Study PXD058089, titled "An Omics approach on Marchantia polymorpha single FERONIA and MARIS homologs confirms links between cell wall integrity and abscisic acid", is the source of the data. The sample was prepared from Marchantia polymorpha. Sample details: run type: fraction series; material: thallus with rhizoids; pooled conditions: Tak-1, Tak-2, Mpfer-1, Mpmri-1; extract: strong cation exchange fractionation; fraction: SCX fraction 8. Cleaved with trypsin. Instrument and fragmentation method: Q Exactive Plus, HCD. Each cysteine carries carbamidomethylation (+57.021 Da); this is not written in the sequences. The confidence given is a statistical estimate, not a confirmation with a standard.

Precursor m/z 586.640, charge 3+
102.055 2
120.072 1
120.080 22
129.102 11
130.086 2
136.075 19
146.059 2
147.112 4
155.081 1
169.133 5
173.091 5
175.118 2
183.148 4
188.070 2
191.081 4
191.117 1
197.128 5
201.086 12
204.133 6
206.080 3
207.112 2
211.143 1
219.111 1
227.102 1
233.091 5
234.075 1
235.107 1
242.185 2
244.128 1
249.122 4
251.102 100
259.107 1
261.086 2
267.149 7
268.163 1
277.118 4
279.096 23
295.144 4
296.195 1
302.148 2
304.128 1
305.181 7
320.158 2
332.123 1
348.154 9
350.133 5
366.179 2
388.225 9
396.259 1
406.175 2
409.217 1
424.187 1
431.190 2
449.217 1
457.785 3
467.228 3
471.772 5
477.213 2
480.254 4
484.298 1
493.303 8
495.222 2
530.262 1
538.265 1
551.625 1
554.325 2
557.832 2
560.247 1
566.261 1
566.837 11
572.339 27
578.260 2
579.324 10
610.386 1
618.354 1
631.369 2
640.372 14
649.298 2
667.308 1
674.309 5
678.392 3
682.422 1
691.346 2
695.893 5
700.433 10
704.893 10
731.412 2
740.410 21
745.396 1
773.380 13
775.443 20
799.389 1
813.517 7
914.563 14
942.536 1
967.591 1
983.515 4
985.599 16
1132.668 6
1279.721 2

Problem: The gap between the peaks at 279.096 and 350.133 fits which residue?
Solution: Difference 71.037, in line with alanine (A) (residue mass 71.037).

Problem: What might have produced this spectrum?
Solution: DYAEFFATLKPGITGK (99%)

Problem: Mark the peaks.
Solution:
mz,ion
102.055,Imm-E
120.080,Imm-F
129.102,y1-H2O
130.086,y1-NH3
136.075,Imm-Y
147.112,y1
155.081,int. PG
173.091,int. AT
191.117,int. FA-CO
201.086,int. AE
204.133,y2
207.112,int. YA-CO
219.111,int. FA
235.107,int. YA
242.185,int. LK
249.122,int. EF-CO
251.102,a2
259.107,int. EF-H2O
261.086,b2-H2O
267.149,int. FF-CO
268.163,int. PGI
277.118,int. EF
279.096,b2
295.144,int. FF
302.148,int. FAT-H2O
305.181,y3
320.158,int. FAT
332.123,b3-H2O
348.154,int. AEF
350.133,b3
366.179,int. FFA
396.259,int. LKPG
406.175,int. EFF-H2O
424.187,int. EFF
457.785,y9++
467.228,int. FFAT
484.298,y10-H2O++
493.303,y10++
495.222,int. AEFF
554.325,y6-H2O
557.832,y11-H2O++
566.837,y11++
572.339,y6
631.369,y12-H2O++
640.372,y12++
682.422,y7-H2O
695.893,y13-H2O++
700.433,y7
704.893,y13++
731.412,y14-H2O++
740.410,y14++
813.517,y8
914.563,y9
967.591,y10-H2O
985.599,y10
1132.668,y11
Looks chimeric with: KDPEGFVPIPVVASFR (3+, m/z 586.66): y1 175.118, b2 244.128, y3 409.217, y4 480.254, y5 579.324, b6 674.309, y6 678.392, b7 773.380, y7 775.443, b9 983.515